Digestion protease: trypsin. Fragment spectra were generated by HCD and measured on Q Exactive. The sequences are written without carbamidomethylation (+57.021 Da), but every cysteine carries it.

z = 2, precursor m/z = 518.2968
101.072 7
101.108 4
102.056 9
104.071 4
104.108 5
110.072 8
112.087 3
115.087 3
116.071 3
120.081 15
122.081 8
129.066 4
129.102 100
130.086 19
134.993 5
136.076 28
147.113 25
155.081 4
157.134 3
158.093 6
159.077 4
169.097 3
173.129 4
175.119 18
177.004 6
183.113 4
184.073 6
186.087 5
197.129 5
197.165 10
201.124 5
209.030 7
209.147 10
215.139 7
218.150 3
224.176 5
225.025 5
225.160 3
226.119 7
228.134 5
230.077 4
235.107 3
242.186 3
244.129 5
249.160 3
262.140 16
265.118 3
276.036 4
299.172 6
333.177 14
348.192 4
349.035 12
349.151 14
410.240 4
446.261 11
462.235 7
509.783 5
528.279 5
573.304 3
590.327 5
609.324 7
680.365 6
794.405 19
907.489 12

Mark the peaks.
129.102 (y1-H2O), 136.076 (Y immonium), 147.113 (y1), 130.086 (y1-NH3), 794.405 (y7), 262.140 (y2), 349.151 (internal-NAY), 333.177 (y3), 907.489 (y8), 446.261 (y4), 462.235 (internal-LNAY), 609.324 (y5), 299.172 (internal-LNA), 680.365 (y6), 224.176 (b2-H2O), 590.327 (b5), 244.129 (y2-H2O), 509.783 (precursor-NH3^2), 101.108 (a1), 348.192 (internal-AYL), 410.240 (b4-NH3), 225.160 (b2-NH3), 573.304 (b5-NH3), 242.186 (b2)

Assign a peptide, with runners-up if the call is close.
KLNAYLADK
Estimated confidence: 0.99

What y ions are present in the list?
y1, y2, y3, y4, y5, y6, y7 and y8.

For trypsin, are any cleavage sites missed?
1: after K1.

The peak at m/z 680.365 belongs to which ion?
The identity of the m/z 680.365 peak is y6: the last 6 residues (AYLADK), charge 1+.

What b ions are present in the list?
b2 and b5.